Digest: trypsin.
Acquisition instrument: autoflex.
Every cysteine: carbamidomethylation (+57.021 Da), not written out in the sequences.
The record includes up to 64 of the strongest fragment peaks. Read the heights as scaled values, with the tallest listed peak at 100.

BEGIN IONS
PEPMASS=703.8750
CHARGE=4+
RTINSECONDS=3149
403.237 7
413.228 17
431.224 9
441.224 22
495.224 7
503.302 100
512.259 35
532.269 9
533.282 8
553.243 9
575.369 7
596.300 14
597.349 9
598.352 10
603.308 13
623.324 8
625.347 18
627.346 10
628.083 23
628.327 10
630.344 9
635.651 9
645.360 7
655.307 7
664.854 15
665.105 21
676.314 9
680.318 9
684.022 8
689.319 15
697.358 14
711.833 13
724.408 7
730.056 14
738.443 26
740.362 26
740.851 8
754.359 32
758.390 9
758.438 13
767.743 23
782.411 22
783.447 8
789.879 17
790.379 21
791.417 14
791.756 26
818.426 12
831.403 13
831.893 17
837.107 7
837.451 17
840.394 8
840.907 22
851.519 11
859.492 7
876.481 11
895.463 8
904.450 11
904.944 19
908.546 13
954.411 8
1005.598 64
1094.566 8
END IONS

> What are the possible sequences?
GVFHAIVSGGHECGVATKPGIYTLLTK
Confidence: secure
Other contenders: -

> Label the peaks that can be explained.
503.302 y9++, 1005.598 y9, 512.259 b5, 754.359 b15++, 738.443 y6, 791.756 y23+++ isotope, 767.743 y22+++, 628.083 y24++++, 441.224 b4, 790.379 b16++ isotope, 665.105 y25++++ isotope, 904.944 b18++ isotope, 625.347 b6, 413.228 a4, 789.879 b16++, 664.854 y25++++, 596.300 b12++, 730.056 y21+++, 791.417 y23+++, 908.546 y8, 603.308 b18+++, 831.403 b17-H2O++, 851.519 y7, 904.450 b18++, 676.314 b13++, 597.349 a6, 635.651 b19+++, 840.394 b17++, 1094.566 y21++, 575.369 y5, 724.408 b7, 837.107 y24+++
Likely co-fragmented peptide: AEFFQHLIEDR, charge 2, m/z 702.85; its peaks: 495.224 b4, 532.269 y4, 645.360 y5, 782.411 y6